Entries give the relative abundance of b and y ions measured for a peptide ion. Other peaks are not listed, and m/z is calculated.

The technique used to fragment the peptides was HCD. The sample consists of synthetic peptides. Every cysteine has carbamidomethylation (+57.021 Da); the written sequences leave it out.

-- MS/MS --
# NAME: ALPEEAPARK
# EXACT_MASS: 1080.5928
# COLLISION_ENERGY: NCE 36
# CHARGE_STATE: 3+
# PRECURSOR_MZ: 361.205
# peak_mz	Abundance	Annotation
147.11	6.00	y1
185.13	21.00	b2
236.16	30.00	y4^2
271.67	6.00	y5^2
303.21	9.00	y2
374.25	29.00	y3
449.24	3.00	y8^2
471.30	100.00	y4
542.34	77.00	y5
671.38	77.00	y6
800.43	72.02	y7

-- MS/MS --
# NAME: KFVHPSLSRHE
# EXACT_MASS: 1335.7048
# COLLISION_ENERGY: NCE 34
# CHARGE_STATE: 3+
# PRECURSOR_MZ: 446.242
# peak_mz	Abundance	Annotation
148.06	10.00	y1
256.65	3.00	b4^2
276.17	2.00	b2
285.12	8.00	y2
321.17	3.00	y5^2
348.70	16.00	b6^2
364.69	5.00	y6^2
375.24	5.00	b3
413.21	100.00	y7^2
481.74	34.01	y8^2
512.30	32.01	b4
526.80	3.00	b9^2
528.25	28.00	y4
531.28	8.00	y9^2
595.33	1.00	b10^2
604.81	38.99	y10^2
641.34	35.01	y5
696.38	6.00	b6
728.37	50.98	y6
825.42	77.00	y7
962.48	3.00	y8

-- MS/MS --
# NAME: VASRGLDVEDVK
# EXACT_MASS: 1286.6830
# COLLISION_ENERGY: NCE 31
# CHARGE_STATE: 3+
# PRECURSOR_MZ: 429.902
# peak_mz	Abundance	Annotation
147.11	28.00	y1
171.11	10.00	b2
246.18	50.00	y2
350.19	2.00	b7^2
361.21	6.00	y3
414.25	1.00	b4
490.25	6.00	y4
559.30	37.99	y10^2
584.35	2.00	b6
589.32	7.00	y5
594.81	100.00	y11^2
699.38	13.00	b7
704.35	3.00	y6
798.45	2.00	b8
874.45	2.00	y8
1042.52	6.00	b10

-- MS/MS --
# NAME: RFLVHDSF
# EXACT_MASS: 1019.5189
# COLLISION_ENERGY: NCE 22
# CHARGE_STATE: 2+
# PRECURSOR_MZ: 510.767
# peak_mz	Abundance	Annotation
166.09	33.01	y1
253.12	14.00	y2
327.20	15.00	b5^2
368.15	8.00	y3
384.71	87.01	b6^2
417.26	5.00	b3
428.23	100.00	b7^2
505.20	23.00	y4
516.33	33.01	b4
604.27	5.00	y5
653.39	28.00	b5
768.42	13.00	b6
855.45	4.00	b7

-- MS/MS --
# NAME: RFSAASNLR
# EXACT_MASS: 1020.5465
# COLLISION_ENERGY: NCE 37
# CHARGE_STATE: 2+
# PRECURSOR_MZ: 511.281
# peak_mz	Abundance	Annotation
175.12	100.00	y1
288.20	5.00	y2
391.21	3.00	b3
462.25	17.00	b4
489.28	8.00	y4
533.28	26.00	b5
560.32	13.00	y5
620.32	24.00	b6
631.35	12.00	y6
718.38	50.98	y7
734.36	75.98	b7
847.44	18.01	b8
865.45	60.99	y8